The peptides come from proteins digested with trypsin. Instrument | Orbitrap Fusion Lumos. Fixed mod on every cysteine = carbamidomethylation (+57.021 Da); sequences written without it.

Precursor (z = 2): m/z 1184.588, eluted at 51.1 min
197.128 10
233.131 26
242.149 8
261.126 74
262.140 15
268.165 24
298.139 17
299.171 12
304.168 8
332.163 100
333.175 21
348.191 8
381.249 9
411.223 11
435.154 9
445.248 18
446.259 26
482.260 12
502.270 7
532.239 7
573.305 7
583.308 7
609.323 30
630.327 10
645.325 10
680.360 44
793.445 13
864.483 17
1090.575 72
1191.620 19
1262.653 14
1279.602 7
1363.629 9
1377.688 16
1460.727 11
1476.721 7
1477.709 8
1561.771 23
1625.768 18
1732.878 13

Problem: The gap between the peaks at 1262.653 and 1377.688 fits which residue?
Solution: Gap: 115.035 | Match: aspartate (D) | Residue mass: 115.027

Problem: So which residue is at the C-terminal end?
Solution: Lysine (K)

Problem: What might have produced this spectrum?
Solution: M[Oxidation]LALQGITM[Oxidation]DATPEAIAYLADK
Assignment confidence: near certain, 99%

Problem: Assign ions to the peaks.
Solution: b2-CH4SO at 197.13; a2 at 233.13; int LQ at 242.15; b2 at 261.13; y2 at 262.14; b3-CH4SO at 268.17; int PEA at 298.14; int LQG at 299.17; a3 at 304.17; b3 at 332.16; y3 at 333.18; int IAY at 348.19; b4-CH4SO at 381.25; int PEAI at 411.22; int TM[Oxidation]DA at 435.15; b4 at 445.25; y4 at 446.26; int PEAIA at 482.26; b5 at 573.31; y5 at 609.32; b6 at 630.33; int PEAIAY at 645.33; y6 at 680.36; y7 at 793.45; y8 at 864.48; y10 at 1090.58; y11 at 1191.62; y12 at 1262.65; y13 at 1377.69; y14-CH4SO at 1460.73; y15-CH4SO at 1561.77; y15 at 1625.77

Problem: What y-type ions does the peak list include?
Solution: y2, y3, y4, y5, y6, y7, y8, y10, y11, y12, y13 and y15.

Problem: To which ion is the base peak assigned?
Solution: At m/z 332.163 the ion is b3, which denotes the first 3 residues (MLA), charge 1+.